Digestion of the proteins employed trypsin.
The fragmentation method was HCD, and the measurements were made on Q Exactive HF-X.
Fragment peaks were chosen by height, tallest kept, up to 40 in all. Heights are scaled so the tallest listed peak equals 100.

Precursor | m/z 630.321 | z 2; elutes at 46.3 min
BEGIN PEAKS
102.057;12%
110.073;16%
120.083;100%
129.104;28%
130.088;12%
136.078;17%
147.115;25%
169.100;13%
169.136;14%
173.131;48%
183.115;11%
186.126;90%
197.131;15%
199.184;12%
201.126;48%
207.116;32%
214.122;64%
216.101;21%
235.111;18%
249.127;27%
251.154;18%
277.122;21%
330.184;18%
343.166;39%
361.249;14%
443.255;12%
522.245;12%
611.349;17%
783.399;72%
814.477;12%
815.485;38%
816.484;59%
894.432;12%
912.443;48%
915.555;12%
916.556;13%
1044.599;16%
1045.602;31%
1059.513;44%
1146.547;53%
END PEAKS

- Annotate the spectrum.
  102.06 -> E immonium, 120.08 -> F immonium, 129.10 -> y1-18, 130.09 -> y1-17, 136.08 -> Y immonium, 147.12 -> y1, 173.13 -> a2, 183.12 -> b2-18, 201.13 -> b2, 207.12 -> int. SF-28, 235.11 -> int. SF, 249.13 -> int. FE-28, 277.12 -> int. FE, 330.18 -> b3-18, 361.25 -> y3, 611.35 -> y5, 783.40 -> y7, 894.43 -> y8-18, 912.44 -> y8, 1059.51 -> y9, 1146.55 -> y10

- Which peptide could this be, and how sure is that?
  ISFEGDSYTLK
Posterior probability: 0.99